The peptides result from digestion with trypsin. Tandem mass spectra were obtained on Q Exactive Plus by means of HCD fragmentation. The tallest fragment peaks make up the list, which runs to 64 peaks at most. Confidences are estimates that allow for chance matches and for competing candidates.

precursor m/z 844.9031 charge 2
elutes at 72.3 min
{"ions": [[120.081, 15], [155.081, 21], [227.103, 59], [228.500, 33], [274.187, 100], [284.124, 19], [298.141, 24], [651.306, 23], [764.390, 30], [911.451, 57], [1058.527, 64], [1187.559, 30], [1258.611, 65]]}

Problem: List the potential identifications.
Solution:
  FGPEAEFFIFDDVR, very high, 99%

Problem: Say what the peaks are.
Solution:
* 120.081 = imm F
* 155.081 = GP internal
* 227.103 = PE internal
* 274.187 = y2
* 284.124 = GPE internal
* 298.141 = PEA internal
* 651.306 = y5
* 764.390 = y6
* 911.451 = y7
* 1058.527 = y8
* 1187.559 = y9
* 1258.611 = y10

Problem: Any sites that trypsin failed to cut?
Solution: Missed sites: 0.

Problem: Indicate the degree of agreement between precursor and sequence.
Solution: The m/z calculates to 844.9014, so the error is +2.0 ppm.